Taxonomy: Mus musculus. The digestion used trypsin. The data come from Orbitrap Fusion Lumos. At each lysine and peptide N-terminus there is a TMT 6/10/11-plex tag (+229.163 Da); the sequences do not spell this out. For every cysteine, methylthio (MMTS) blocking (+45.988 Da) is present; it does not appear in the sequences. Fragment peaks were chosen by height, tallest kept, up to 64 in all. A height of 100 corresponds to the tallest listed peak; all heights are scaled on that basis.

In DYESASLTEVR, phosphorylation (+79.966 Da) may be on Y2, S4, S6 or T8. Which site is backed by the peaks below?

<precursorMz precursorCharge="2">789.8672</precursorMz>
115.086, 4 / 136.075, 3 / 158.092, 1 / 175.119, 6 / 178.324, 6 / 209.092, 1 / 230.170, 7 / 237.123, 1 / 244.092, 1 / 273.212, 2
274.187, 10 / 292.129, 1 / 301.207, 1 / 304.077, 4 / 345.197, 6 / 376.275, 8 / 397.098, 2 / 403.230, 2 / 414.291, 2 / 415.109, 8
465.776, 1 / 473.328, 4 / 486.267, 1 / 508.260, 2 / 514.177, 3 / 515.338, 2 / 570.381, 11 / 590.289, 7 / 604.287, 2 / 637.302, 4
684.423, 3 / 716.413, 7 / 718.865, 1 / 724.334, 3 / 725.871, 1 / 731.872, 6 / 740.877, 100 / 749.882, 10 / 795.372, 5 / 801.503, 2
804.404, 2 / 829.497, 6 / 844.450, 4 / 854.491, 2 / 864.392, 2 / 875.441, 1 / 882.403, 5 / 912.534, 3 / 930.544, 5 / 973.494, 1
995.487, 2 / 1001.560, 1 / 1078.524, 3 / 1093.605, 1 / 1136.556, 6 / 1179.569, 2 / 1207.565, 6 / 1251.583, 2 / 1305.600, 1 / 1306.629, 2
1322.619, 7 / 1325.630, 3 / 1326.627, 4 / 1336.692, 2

The residue carrying it is T8: DYESASLT(ph)EVR. Judged by b6 at 882.403 and b7 at 995.487, the fit is to T8 and not to S6. b4 at 724.334, b5 at 795.372 and b6 at 882.403: consistent with T8, not with S4. Checked against b3 at 637.302, b5 at 795.372 and b6 at 882.403: T8 fits, no fit for Y2.

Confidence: confident
Ions assigned: 740.877 (p-H3PO4++) | 274.187 (y2) | 230.170 (intact tag) | 1136.556 (y10-H3PO4) | 175.119 (y1) | 1207.565 (b9-H3PO4) | 345.197 (b1) | 882.403 (b6) | 795.372 (b5) | 844.450 (y8-H3PO4) | 637.302 (b3) | 136.075 (immonium Y) | 1078.524 (b8-H3PO4) | 724.334 (b4) | 864.392 (b6-H2O) | 995.487 (b7) | 1306.629 (b10-H3PO4) | 403.230 (y3) | 508.260 (b2) | 973.494 (y9-H3PO4) | 158.092 (y1-NH3) | 486.267 (y4-H3PO4)